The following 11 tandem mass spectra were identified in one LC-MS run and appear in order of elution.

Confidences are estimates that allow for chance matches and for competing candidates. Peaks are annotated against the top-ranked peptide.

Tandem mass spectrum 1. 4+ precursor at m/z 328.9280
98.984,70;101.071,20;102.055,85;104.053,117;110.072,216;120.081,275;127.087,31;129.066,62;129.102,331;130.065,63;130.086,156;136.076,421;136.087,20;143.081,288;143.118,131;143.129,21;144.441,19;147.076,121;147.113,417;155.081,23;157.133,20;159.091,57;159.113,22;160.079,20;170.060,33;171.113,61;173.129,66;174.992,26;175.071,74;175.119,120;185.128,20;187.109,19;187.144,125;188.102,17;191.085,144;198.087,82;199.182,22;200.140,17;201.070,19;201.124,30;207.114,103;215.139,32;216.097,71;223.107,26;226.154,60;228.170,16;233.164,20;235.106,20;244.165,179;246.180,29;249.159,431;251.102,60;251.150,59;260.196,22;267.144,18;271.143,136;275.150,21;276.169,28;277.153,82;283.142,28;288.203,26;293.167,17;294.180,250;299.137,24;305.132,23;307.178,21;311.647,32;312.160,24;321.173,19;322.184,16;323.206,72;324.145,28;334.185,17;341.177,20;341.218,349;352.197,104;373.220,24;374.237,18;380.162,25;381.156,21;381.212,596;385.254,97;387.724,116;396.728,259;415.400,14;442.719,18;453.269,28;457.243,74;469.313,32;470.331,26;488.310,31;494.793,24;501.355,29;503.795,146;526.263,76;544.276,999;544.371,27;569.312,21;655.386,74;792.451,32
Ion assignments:
147.113 → y1 +K
244.165 → y2 +P
341.218 → y3 +P
171.113 → y3^2
469.313 → y4 +K
655.386 → y5 +W
792.451 → y6 +H
396.728 → y6^2
453.269 → y7^2 +L
503.795 → y8^2 +T
569.312 → y9^2 +M
175.071 → b2 +SS
129.102 → y1-18
130.086 → y1-17
226.154 → y2-18
323.206 → y3-18
494.793 → y8-18^2
147.076 → a2
334.185 → internal TLH-18
352.197 → internal TLH
104.053 → immonium M
110.072 → immonium H
159.091 → immonium W
Interpretation: SSMTLHWKPPK as its M+1 isotope (prob. 99%)

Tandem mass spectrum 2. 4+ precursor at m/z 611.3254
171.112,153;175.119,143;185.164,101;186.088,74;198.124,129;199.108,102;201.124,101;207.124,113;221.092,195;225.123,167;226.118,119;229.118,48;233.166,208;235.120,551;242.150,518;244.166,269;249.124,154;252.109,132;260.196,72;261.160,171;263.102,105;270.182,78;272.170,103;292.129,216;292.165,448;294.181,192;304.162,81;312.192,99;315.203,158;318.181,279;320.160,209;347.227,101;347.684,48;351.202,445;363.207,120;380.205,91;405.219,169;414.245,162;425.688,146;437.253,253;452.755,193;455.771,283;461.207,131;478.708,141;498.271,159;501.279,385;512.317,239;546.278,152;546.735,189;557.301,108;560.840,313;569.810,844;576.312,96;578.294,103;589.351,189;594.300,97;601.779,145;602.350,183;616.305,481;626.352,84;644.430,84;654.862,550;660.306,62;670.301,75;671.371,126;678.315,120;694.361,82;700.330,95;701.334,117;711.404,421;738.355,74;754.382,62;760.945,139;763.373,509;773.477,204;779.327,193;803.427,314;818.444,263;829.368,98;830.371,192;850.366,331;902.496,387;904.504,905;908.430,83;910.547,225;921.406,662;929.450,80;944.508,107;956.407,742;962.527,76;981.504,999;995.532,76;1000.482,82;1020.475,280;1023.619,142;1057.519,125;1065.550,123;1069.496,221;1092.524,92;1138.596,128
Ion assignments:
175.119 → y1 +R
272.170 → y2 +P
557.301 → y5 +GEV
694.361 → y6 +H
347.684 → y6^2
904.504 → y8 +PL
452.755 → y8^2
1138.596 → y10 +PH
569.810 → y10^2
380.205 → y10^3
626.352 → y11^2 +I
654.862 → y12^2 +G
711.404 → y13^2 +I
760.945 → y14^2 +V
252.109 → b2 +NH
779.327 → b7
850.366 → b8 +A
425.688 → b8^2
921.406 → b9 +A
461.207 → b9^2
1020.475 → b10 +V
242.150 → internal AAV
270.182 → internal VIG
Interpretation: NHPTVDDAAVIGIPHPLHGEVPR as its M+1 isotope (prob. 99%)

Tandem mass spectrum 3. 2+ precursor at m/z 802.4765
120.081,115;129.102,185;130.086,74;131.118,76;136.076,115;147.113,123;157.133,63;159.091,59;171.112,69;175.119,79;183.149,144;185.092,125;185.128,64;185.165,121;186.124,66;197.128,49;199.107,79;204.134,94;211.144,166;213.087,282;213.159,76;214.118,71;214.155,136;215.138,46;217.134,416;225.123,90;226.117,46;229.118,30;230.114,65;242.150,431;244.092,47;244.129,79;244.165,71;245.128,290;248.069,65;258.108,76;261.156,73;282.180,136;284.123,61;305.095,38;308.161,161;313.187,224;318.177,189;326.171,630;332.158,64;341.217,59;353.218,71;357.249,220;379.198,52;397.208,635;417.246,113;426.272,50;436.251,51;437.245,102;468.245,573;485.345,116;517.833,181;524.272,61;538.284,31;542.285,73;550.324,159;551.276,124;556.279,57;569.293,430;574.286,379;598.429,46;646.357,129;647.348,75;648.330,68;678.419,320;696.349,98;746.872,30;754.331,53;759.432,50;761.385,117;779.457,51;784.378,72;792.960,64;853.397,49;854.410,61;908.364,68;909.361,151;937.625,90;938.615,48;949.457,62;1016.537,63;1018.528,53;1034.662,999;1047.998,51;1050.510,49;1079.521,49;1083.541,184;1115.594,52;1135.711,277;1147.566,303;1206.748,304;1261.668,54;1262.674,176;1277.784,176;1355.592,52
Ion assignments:
147.113 → y1 +K
357.249 → y3 +PL
485.345 → y4 +K
598.429 → y5 +I
1034.662 → y9
517.833 → y9^2
1135.711 → y10 +T
1206.748 → y11 +A
1277.784 → y12 +A
213.087 → b2 +DP
326.171 → b3 +L
397.208 → b4 +A
468.245 → b5 +A
569.293 → b6 +T
129.102 → y1-18
130.086 → y1-17
308.161 → b3-18
379.198 → b4-18
648.330 → b7-18
185.092 → a2
157.133 → internal LA-28
171.112 → internal TP-28
183.149 → internal PL-28
185.128 → internal LA
199.107 → internal TP
211.144 → internal PL
226.117 → internal AAT-18
244.129 → internal AAT
282.180 → internal PLA
353.218 → internal PLAA
550.324 → internal PPEII
678.419 → internal PPEIIK
Interpretation: DPLAATPPEIIKPLK as its M+1 isotope (prob. 99%)

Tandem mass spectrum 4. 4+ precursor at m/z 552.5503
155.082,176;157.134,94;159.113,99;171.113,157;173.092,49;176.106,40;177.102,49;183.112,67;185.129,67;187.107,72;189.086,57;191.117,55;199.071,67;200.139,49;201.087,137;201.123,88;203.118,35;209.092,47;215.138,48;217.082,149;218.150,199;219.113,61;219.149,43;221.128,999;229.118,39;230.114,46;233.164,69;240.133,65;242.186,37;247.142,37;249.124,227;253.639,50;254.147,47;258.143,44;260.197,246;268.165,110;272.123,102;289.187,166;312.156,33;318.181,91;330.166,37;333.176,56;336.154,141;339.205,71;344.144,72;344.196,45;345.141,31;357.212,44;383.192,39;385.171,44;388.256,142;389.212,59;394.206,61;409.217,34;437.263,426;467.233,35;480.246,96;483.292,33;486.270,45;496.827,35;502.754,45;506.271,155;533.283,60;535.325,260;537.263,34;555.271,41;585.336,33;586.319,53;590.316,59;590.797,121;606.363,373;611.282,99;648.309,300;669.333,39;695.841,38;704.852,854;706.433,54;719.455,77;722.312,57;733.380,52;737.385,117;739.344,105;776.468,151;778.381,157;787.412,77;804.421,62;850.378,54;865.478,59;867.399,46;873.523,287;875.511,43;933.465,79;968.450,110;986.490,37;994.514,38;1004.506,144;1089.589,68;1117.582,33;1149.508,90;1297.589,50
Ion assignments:
218.150 → y2 +AK
289.187 → y3 +A
388.256 → y4 +V
535.325 → y5 +F
268.165 → y5^2
606.363 → y6 +A
719.455 → y7 +L
776.468 → y8 +G
873.523 → y9 +P
437.263 → y9^2
1089.589 → y11 +SE
242.186 → b2 +IK
357.212 → b3 +D
586.319 → b5 +QT
733.380 → b6 +F
804.421 → b7 +A
933.465 → b8 +E
467.233 → b8^2
1004.506 → b9 +A
502.754 → b9^2
1117.582 → b10 +I
200.139 → y2-18
201.123 → y2-17
339.205 → b3-18
787.412 → b7-17
394.206 → b7-17^2
986.490 → b9-18
272.123 → internal AEA
312.156 → internal ISE-18
318.181 → internal AFV
330.166 → internal ISE
345.141 → internal DQT
486.270 → internal PGLAF
585.336 → internal PGLAFV
Interpretation: IKDQTFAEAISEPGLAFVAAK as its M+1 isotope (prob. 99%)

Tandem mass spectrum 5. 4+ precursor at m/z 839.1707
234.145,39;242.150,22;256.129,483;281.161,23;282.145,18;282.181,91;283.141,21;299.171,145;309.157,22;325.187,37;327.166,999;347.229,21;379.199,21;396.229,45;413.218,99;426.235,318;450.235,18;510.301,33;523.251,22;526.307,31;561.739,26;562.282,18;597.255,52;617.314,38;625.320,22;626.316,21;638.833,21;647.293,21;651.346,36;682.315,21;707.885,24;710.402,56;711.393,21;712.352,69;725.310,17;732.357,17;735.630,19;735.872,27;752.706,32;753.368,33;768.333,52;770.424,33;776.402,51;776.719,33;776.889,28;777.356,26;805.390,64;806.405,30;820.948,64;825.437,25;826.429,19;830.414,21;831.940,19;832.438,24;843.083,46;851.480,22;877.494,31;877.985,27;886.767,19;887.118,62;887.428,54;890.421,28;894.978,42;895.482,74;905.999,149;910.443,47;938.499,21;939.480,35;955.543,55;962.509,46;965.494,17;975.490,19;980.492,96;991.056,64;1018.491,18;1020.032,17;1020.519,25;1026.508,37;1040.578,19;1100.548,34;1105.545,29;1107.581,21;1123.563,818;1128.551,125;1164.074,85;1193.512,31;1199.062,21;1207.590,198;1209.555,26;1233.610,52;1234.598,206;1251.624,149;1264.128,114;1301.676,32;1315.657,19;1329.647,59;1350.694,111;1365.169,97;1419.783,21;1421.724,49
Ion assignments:
851.480 → y7
1107.581 → y9 +QQ
1301.676 → y11 +GH
651.346 → y11^2
707.885 → y12^2 +L
776.402 → y13^2 +H
962.509 → y16^2 +MLQ
1020.032 → y17^2 +D
1128.551 → y19^2 +GC[Carbamidomethyl]
752.706 → y19^3
1164.074 → y20^2 +A
1207.590 → y21^2 +S
805.390 → y21^3
1264.128 → y22^2 +L
843.083 → y22^3
1329.647 → y23^2 +M
886.767 → y23^3
1365.169 → y24^2 +A
910.443 → y24^3
1421.724 → y25^2 +I
980.492 → y26^3 +P
1018.491 → y27^3 +N
299.171 → b3 +NIA
413.218 → b4 +N
825.437 → b8
938.499 → b9 +L
831.940 → y14-17^2
1199.062 → y21-17^2
281.161 → b3-18
282.145 → b3-17
282.181 → internal PIA
283.141 → internal ANP
325.187 → internal NPI
526.307 → internal PIAML
832.438 → y14-17^2 13C
Interpretation: NIANPIAMLSAGC[Carbamidomethyl]DMLQHLGHQQHANLIQR as its M+2 isotope (prob. 98%)

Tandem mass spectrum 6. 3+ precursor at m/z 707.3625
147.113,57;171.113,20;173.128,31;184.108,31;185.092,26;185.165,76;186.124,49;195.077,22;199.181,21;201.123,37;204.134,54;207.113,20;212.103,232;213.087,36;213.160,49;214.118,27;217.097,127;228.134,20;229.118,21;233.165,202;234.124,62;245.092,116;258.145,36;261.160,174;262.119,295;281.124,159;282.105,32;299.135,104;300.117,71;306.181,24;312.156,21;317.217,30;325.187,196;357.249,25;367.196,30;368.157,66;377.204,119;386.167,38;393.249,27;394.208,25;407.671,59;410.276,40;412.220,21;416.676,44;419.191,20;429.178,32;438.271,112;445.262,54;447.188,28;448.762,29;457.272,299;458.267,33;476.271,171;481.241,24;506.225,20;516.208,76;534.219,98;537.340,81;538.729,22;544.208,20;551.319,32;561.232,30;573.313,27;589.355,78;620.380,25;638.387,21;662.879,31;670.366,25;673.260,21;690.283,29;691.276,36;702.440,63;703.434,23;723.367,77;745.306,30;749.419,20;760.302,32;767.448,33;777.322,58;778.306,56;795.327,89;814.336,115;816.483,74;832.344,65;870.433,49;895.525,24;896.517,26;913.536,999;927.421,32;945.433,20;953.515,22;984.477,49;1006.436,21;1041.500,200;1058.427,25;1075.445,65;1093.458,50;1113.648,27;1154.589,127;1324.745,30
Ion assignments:
147.113 → y1 +K
377.204 → y3 +TE
476.271 → y4 +V
589.355 → y5 +I
702.440 → y6 +L
816.483 → y7 +N
913.536 → y8 +P
457.272 → y8^2
1113.648 → y10 +SI
1324.745 → y12 +PN
662.879 → y12^2
262.119 → b2 +FN
561.232 → b5 +PDS
795.327 → b7 +FS
1093.458 → b10 +PNS
258.145 → y2-18
895.525 → y8-18
896.517 → y8-17
448.762 → y8-17^2
245.092 → b2-17
544.208 → b5-17
690.283 → b6-18
691.276 → b6-17
777.322 → b7-18
778.306 → b7-17
1075.445 → b10-18
234.124 → a2
173.128 → internal SI-28
184.108 → internal NP-28
185.092 → internal SP
185.165 → internal IV-28
201.123 → internal SI
212.103 → internal NP
213.087 → internal PD
213.160 → internal IV
228.134 → internal NL
281.124 → internal SPN-18
299.135 → internal SPN
300.117 → internal PDS
325.187 → internal IPN
386.167 → internal SPNS
412.220 → internal PNSI
419.191 → internal SFSP
438.271 → internal IPNL
447.188 → internal PDSF
534.219 → internal PDSFS
537.340 → internal PNLIV
638.387 → internal PNLIVT
Interpretation: FNPDSFSPNSIPNLIVTEK as its M+1 isotope (prob. 99%)

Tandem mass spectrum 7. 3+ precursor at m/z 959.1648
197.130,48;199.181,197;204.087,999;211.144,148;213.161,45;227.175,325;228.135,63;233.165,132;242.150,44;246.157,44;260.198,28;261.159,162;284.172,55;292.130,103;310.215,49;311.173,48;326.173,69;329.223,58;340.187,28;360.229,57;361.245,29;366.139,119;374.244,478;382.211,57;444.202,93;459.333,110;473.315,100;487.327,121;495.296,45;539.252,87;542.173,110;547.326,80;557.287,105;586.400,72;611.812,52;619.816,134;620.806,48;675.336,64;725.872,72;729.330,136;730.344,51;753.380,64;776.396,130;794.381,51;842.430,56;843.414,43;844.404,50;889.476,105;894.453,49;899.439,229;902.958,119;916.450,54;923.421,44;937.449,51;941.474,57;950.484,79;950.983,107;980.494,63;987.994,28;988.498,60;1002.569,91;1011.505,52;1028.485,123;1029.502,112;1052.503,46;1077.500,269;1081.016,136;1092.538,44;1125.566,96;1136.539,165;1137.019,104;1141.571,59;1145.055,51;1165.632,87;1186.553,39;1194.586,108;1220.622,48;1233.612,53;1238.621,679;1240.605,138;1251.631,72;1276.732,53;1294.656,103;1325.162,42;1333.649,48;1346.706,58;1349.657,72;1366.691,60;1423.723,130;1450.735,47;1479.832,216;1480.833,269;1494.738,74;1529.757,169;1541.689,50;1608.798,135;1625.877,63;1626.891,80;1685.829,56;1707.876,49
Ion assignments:
284.172 → y2 +HK
444.202 → y3 +C[Carbamidomethyl]
557.287 → y4 +I
729.330 → y6 +GD
842.430 → y7 +L
899.439 → y8 +G
1028.485 → y9 +E
1141.571 → y10 +L
1238.621 → y11 +P
619.816 → y11^2
1366.691 → y12 +Q
1529.757 → y13 +Y
1685.829 → y15 +GV
843.414 → y15^2
937.449 → y17^2 +ST
987.994 → y18^2 +T
1052.503 → y19^2 +E
1081.016 → y20^2 +G
1145.055 → y21^2 +Q
1194.586 → y22^2 +V
227.175 → b2 +LL
374.244 → b3 +F
487.327 → b4 +I
586.400 → b5 +V
1220.622 → y11-18
1349.657 → y12-17
675.336 → y12-17^2
1136.539 → y21-17^2
199.181 → a2
459.333 → a4
228.135 → internal GLG
340.187 → internal PLE
360.229 → internal FIV
473.315 → internal LFIV
988.498 → y18^2 13C
Interpretation: LLFIVQGETSTGVYQPLEGLGDIC[Carbamidomethyl]HK as its M+1 isotope (prob. 99%)

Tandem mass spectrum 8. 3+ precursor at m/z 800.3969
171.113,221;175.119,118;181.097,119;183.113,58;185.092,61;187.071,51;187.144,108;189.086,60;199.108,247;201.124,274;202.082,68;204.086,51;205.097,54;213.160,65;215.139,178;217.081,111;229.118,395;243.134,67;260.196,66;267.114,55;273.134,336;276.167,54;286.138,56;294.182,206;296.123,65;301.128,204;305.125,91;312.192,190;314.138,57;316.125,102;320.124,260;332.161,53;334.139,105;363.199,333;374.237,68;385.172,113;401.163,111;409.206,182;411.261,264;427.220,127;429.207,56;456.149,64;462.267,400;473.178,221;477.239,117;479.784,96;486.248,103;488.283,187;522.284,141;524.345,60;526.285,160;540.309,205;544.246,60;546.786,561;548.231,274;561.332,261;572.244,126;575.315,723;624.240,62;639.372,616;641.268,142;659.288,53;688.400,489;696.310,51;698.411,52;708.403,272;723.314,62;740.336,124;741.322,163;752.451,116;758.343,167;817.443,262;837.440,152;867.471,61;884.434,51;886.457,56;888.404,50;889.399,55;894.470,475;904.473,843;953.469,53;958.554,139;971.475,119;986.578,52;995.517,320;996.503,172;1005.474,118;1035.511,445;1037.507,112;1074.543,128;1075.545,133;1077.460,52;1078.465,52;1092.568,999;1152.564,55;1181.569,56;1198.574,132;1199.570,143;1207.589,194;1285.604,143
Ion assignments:
260.196 → y2 +IK
374.237 → y3 +N
488.283 → y4 +N
575.315 → y5 +S
688.400 → y6 +I
817.443 → y7 +E
904.473 → y8 +S
1035.511 → y9 +M
1198.574 → y10 +Y
1285.604 → y11 +S
229.118 → b2 +ID
427.220 → b4 +PT
540.309 → b5 +L
639.372 → b6 +V
752.451 → b7 +L
867.471 → b8 +D
886.457 → y8-18
409.206 → b4-18
522.284 → b5-18
1181.569 → b11-18
201.124 → a2
294.182 → internal PTL-18
312.192 → internal PTL
316.125 → internal SNN
411.261 → internal PTLV
429.207 → internal ISNN
524.345 → internal PTLVL
1199.570 → y10 13C
Interpretation: IDPTLVLDMNSYMSEISNNIK as its M+2 isotope (prob. 99%)

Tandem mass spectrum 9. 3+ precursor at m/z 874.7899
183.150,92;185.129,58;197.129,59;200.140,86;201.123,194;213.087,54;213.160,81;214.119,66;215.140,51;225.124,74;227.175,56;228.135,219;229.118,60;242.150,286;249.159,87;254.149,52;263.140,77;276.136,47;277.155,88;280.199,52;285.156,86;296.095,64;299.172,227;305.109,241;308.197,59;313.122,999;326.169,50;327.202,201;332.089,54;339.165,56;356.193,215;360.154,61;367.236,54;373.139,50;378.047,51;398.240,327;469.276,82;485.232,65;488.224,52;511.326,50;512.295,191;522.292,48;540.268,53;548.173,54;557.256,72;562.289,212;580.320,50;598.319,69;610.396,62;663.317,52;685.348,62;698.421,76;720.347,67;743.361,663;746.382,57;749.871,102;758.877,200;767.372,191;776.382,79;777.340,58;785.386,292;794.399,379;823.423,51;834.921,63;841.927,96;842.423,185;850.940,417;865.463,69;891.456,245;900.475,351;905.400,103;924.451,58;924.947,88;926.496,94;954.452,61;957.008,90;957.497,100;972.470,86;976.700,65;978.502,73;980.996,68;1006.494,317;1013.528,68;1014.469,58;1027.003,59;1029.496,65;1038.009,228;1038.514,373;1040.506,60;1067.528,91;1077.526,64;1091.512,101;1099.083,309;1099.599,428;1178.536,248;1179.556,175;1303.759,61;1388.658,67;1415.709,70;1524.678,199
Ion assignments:
313.122 → y2 +YM
242.150 → b2 +IQ
356.193 → b3 +N
469.276 → b4 +L
926.496 → b8
1013.528 → b9 +S
1415.709 → b13
758.877 → b14^2 +T
794.399 → b15^2 +A
850.940 → b16^2 +L
900.475 → b17^2 +V
957.008 → b18^2 +L
1099.083 → b21^2 +VNA
225.124 → b2-17
339.165 → b3-17
598.319 → b11-18^2
749.871 → b14-18^2
785.386 → b15-18^2
841.927 → b16-18^2
842.423 → b16-17^2
285.156 → internal VNA
299.172 → internal NAL
327.202 → internal NLV
398.240 → internal LVNA
Interpretation: IQNLVDKDSLSSDTALVLVNALYM (prob. 90%)

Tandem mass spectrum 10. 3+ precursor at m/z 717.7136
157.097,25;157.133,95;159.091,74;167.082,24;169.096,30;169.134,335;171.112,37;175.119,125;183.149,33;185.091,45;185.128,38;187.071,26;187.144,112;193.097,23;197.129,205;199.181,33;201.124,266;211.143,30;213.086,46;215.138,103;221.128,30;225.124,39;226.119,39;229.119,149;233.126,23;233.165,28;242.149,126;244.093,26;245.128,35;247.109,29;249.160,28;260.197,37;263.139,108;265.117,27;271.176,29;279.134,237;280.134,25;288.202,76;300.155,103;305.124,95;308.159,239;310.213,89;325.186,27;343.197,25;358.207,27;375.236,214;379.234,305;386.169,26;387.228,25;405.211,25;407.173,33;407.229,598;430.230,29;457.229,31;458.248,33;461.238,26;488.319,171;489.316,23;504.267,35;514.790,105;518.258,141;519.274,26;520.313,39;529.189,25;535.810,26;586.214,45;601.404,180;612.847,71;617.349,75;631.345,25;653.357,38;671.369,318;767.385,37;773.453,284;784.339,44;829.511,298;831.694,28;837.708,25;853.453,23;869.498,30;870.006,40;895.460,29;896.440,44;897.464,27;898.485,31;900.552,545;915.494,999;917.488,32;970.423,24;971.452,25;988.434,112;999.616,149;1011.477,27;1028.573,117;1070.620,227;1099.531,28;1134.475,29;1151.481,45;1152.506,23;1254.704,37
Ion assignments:
175.119 → y1 +R
288.202 → y2 +I
375.236 → y3 +S
488.319 → y4 +L
601.404 → y5 +I
829.511 → y7 +LD
900.552 → y8 +A
999.616 → y9 +V
242.149 → b2 +IQ
343.197 → b3 +T
784.339 → b6 +YYD
988.434 → b8 +FG
271.176 → y2-17
358.207 → y3-17
895.460 → y15-18^2
225.124 → b2-17
325.186 → b3-18
970.423 → b8-18
1134.475 → b9-17
300.155 → internal ALD
Interpretation: IQTYYDFGYVALDILSIR as its M+1 isotope (prob. 99%)

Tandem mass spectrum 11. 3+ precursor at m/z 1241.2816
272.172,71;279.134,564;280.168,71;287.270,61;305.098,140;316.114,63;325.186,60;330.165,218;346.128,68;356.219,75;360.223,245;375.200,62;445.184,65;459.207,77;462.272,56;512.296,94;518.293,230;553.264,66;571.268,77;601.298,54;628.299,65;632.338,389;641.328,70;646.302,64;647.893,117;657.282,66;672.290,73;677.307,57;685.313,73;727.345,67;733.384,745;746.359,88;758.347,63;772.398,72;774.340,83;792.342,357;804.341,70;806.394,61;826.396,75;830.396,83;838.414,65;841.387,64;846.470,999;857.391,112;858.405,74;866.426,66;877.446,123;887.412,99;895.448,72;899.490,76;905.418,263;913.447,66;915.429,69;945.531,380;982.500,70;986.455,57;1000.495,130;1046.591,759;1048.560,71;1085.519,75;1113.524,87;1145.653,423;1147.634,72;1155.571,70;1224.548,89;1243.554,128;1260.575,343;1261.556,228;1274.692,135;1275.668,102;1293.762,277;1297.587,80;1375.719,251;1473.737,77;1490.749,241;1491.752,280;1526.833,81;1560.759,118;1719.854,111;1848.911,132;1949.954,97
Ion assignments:
360.223 → y3 +NVK
518.293 → y5 +SA
632.338 → y6 +N
733.384 → y7 +T
846.470 → y8 +I
945.531 → y9 +V
1046.591 → y10 +T
1145.653 → y11 +V
1274.692 → y12 +E
1375.719 → y13 +T
1490.749 → y14 +D
330.165 → b3 +TID
646.302 → b7
913.447 → b10 +GPL
1000.495 → b11 +S
1260.575 → b13 +ME
1473.737 → y14-17
571.268 → b6-18
628.299 → b7-18
685.313 → b8-18
895.448 → b10-18
982.500 → b11-18
1113.524 → b12-18
325.186 → internal GGPL
356.219 → internal LIE
459.207 → internal IETD
641.328 → internal PMGLIE
1491.752 → y14 13C
Interpretation: TIDSTAGGPLSMEPMGLIETDLDTEVTVITNSANVK as its M+2 isotope (prob. 90%)

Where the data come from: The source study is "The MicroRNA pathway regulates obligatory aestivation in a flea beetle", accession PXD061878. Sample organism: Psylliodes chrysocephalus. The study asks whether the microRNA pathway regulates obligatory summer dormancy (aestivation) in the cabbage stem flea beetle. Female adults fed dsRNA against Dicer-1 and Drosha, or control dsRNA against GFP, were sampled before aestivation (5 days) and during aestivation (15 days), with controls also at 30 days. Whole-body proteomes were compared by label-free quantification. Experimental condition: material: whole body, adult females (pool of 4). Protease used: trypsin. These are HCD spectra acquired on Q Exactive.